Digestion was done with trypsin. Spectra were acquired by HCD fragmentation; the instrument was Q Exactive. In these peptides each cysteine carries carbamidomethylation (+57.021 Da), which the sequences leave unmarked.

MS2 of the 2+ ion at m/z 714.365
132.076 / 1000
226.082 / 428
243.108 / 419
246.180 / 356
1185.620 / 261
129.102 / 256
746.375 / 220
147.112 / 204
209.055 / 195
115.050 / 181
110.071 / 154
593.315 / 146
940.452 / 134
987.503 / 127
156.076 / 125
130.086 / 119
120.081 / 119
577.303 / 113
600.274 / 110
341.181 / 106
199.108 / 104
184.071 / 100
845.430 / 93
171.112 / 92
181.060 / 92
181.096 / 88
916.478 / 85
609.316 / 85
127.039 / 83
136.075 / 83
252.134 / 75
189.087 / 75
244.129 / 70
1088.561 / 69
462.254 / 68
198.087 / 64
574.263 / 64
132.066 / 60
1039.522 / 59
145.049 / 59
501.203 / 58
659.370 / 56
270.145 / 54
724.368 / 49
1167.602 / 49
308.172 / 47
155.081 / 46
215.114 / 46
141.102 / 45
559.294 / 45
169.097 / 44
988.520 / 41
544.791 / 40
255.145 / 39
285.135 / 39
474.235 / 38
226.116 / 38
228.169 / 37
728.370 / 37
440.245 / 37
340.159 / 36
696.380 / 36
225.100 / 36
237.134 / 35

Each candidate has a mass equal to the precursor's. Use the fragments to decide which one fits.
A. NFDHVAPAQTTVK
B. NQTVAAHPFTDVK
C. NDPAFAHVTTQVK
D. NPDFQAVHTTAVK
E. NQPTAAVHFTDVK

Option E: NQPTAAVHFTDVK. How many b and y ions match? 2 for A, 7 for B, 2 for C, 2 for D and 12 for E.

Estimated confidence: 0.99
Matched peaks: 147.112 y1, 246.180 y2, 462.254 y4, 609.316 y5, 746.375 y6, 916.478 y8, 1088.561 y10, 544.791 y10 2+, 1185.620 y11, 593.315 y11 2+, 243.108 b2, 340.159 b3, 129.102 y1-H2O, 130.086 y1-NH3, 228.169 y2-H2O, 728.370 y6-H2O, 1167.602 y11-H2O, 225.100 b2-H2O, 226.082 b2-NH3, 215.114 a2, 171.112 int AV, 181.096 int PT-H2O, 199.108 int PT, 226.116 int QP, 237.134 int VH, 244.129 int TAA, 252.134 int PTA-H2O, 270.145 int PTA, 285.135 int HF, 308.172 int AVH, 341.181 int PTAA, 440.245 int PTAAV, 501.203 int HFTD, 577.303 int PTAAVH, 110.071 H immonium, 120.081 F immonium